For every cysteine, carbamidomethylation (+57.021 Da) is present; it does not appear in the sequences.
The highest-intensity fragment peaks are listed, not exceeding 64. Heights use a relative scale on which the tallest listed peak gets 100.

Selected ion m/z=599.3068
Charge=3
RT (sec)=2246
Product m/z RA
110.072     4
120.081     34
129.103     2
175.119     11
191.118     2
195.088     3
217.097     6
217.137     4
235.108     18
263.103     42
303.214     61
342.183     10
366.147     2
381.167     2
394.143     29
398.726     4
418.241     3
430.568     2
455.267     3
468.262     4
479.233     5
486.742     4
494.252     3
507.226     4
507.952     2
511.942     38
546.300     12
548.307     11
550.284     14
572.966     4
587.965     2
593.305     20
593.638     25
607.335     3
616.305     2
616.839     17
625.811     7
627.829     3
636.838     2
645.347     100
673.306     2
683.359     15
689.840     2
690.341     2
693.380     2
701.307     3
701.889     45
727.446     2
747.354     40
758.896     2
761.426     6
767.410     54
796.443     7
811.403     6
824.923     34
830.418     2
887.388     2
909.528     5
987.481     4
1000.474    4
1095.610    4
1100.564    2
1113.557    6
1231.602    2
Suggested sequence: FDMIGHWIIHQDKR - secure
Mods: none; Chemical formula: C82H122N24O20S; Matched intensity: 93%; Order not shown by the fragments: none
Explained peaks: 110.072 is imm H, 120.081 is imm F, 175.119 is y1, 195.088 is GH internal, 235.108 is a2, 263.103 is b2, 303.214 is y2, 342.183 is y5++, 366.147 is a3, 381.167 is GHW internal, 394.143 is b3, 398.726 is y6++, 418.241 is y3, 455.267 is y7++, 468.262 is y11+++, 479.233 is a4, 494.252 is IGHW internal, 507.226 is b4, 511.942 is y12+++, 546.300 is y4, 548.307 is y8++, 550.284 is y13+++, 593.305 is parent-H2O+++, 593.638 is parent-NH3+++, 616.839 is y9++, 625.811 is b10++, 636.838 is y10-NH3++, 645.347 is y10++, 683.359 is y5, 689.840 is b11++, 690.341 is b11++ 13C, 693.380 is y11-NH3++, 701.307 is b6, 701.889 is y11++, 747.354 is b12++, 758.896 is y12-NH3++, 767.410 is y12++, 796.443 is y6, 811.403 is b13++, 824.923 is y13++, 887.388 is b7, 909.528 is y7, 1000.474 is b8, 1095.610 is y8, 1113.557 is b9

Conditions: Experimental condition: run type: standard. Ions fragmented via HCD. The peptides are synthetic standards.